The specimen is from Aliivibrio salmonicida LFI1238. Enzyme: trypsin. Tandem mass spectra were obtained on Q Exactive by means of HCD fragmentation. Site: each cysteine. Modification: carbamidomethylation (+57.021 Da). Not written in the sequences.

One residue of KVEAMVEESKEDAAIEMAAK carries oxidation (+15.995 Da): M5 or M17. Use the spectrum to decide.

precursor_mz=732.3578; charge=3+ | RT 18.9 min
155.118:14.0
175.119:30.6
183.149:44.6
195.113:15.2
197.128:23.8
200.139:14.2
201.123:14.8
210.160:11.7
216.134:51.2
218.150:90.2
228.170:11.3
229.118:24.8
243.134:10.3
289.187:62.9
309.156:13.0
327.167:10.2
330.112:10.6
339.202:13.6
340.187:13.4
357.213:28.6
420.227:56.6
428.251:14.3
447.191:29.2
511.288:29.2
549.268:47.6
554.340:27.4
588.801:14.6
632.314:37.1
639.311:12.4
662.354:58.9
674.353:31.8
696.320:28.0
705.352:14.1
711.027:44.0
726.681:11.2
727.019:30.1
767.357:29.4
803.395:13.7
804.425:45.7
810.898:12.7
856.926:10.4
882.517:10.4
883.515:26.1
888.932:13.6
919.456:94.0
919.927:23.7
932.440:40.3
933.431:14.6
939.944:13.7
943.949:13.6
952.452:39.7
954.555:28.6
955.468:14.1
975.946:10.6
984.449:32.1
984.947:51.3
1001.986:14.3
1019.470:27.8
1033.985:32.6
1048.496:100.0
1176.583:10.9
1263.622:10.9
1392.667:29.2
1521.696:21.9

The modification is located at M5, i.e. KVEAM[+15.9949]VEESKEDAAIEMAAK. Looking at y6 at 662.354, y9 at 919.456 and y10 at 1048.496, the match is with M5, not with M17.

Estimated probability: 99%
Peak identities: 200.139 y2-18, 201.123 y2-17, 210.160 b2-18, 216.134 internal SK, 218.150 y2, 228.170 b2, 229.118 internal VE, 243.134 internal IE, 289.187 y3, 339.202 b3-18, 340.187 b3-17, 357.213 b3, 420.227 y4, 428.251 b4, 447.191 internal VEAM[+15.9949], 511.288 b5-64, 549.268 y5, 588.801 y11(2+), 632.314 y12(2+), 662.354 y6, 674.353 b6, 696.320 b12(2+), 711.027 parent-64(3+), 726.681 parent-17(3+), 767.357 b14(2+), 803.395 b7, 804.425 y8, 810.898 y15(2+), 919.456 y9, 919.927 y17(2+), 932.440 b8, 952.452 y18-64(2+), 955.468 b9-64, 984.449 y18(2+), 984.947 y18(2+) M+1, 1001.986 y19-64(2+), 1019.470 b9, 1033.985 y19(2+), 1048.496 y10, 1176.583 y11, 1263.622 y12, 1392.667 y13, 1521.696 y14